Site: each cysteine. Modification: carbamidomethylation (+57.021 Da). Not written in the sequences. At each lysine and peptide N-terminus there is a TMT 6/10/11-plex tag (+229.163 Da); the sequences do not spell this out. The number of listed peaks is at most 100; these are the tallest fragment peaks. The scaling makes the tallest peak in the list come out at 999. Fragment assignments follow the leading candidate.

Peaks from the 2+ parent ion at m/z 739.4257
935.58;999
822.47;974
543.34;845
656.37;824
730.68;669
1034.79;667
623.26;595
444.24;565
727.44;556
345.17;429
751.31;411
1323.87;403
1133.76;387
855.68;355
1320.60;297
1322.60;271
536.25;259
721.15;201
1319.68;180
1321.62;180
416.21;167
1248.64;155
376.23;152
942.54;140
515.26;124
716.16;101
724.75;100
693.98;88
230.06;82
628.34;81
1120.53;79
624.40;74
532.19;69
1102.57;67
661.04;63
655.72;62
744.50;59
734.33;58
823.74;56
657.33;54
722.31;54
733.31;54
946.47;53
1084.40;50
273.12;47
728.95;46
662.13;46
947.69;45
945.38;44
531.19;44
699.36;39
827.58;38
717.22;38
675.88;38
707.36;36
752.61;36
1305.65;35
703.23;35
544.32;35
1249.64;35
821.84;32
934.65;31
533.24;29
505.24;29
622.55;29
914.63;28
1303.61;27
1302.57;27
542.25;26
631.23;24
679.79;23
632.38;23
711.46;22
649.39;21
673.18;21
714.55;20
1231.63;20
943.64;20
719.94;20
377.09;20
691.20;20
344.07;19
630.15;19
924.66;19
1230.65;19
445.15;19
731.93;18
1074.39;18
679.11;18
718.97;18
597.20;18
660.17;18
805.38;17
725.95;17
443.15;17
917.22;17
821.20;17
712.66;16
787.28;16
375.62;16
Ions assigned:
b1: 345.17
y1: 376.23
y1 M+1: 377.09
a2: 416.21
b2: 444.24
b2 M+1: 445.15
a3: 515.26
y2: 536.25
b3: 543.34
b3 M+1: 544.32
y3: 623.26
y3 M+1: 624.40
a4: 628.34
b4: 656.37
b4 M+1: 657.33
b5: 727.44
parent-H2O²⁺: 730.68
y4-H2O: 733.31
y4-NH3: 734.33
y4: 751.31
y5: 822.47
b6: 855.68
y6: 935.58
b7: 942.54
b7 M+1: 943.64
y7: 1034.79
b8: 1102.57
y8: 1133.76
Best candidate: DVVLAQSCK (confident)
Monoisotopic mass: 1476.8376 Da
Error: -0.5 ppm
Intensity explained: 71%
Bond coverage: 8 of 8
Protein: Translation initiation factor eIF2B subunit epsilon (GCD6, P32501)
Protein's organism: Saccharomyces cerevisiae

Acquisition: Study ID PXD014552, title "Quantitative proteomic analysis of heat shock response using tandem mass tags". This sample is of Saccharomyces cerevisiae origin. Fragments were measured at unit resolution, so match them within 0.5 m/z.